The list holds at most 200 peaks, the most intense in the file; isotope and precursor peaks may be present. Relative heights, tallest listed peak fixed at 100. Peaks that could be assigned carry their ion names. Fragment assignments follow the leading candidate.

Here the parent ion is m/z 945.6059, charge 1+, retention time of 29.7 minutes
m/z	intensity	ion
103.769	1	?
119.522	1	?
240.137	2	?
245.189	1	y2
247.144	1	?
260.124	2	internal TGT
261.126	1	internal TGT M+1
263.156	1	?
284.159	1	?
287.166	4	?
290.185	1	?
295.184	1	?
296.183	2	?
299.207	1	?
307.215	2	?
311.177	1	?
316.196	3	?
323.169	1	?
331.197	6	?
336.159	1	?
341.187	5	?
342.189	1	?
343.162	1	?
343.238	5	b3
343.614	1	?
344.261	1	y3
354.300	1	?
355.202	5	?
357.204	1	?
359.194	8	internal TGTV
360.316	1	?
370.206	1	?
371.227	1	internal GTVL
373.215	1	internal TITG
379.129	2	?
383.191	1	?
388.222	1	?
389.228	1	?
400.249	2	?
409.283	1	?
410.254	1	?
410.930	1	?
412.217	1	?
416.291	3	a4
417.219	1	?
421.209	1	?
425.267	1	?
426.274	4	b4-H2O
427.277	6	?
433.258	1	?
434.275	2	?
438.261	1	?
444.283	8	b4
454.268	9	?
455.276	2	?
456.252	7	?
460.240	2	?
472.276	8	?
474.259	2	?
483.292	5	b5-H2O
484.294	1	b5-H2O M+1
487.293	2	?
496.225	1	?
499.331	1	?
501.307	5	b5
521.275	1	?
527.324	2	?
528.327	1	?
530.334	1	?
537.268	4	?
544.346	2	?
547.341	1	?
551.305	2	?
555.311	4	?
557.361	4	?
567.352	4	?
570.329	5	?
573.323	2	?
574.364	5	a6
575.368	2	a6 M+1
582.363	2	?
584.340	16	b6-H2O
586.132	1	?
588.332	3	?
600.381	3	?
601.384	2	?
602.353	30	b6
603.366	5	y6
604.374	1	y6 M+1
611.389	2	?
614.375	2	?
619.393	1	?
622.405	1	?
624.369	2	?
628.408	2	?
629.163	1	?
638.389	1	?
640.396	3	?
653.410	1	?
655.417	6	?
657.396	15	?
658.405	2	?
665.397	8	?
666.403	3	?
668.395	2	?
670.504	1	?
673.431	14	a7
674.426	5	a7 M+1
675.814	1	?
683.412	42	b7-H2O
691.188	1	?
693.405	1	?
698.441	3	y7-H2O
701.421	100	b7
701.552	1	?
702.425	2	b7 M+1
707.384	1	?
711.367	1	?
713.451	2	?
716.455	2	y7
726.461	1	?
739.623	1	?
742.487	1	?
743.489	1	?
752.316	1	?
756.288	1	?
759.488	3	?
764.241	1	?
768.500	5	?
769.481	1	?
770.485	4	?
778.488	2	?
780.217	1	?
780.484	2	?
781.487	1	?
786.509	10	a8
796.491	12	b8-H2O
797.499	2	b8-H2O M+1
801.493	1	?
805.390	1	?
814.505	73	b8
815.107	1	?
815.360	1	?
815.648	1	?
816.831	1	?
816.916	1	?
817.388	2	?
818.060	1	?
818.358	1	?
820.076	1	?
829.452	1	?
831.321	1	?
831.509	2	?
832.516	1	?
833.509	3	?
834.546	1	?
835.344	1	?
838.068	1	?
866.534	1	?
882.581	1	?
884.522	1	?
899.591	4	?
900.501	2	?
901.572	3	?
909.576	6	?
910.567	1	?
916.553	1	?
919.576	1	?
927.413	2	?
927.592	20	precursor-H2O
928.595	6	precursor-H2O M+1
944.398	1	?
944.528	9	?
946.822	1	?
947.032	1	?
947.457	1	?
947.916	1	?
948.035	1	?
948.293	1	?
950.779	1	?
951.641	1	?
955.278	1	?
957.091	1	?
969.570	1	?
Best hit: KTITGTVLI
Confidence: 99%
Theoretical neutral mass: 944.5906 Da
Error: +8.5 ppm
Backbone bonds with an ion: 7 of 8
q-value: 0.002
Protein: Desmoglein-2 (DSG2, Q14126)
Measured neutral mass: 944.599 Da
Residues the ladder does not order: K1-T2

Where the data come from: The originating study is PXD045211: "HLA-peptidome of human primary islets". The biological material was derived from Homo sapiens. The sample: material: pancreatic islets; clinical group: non-diabetic donor; treatment: none (untreated); extract: HLA class I-bound peptides (W6/32 immunoprecipitation). Sample preparation did not include digestion with a protease. Analysis was carried out on timsTOF SCP.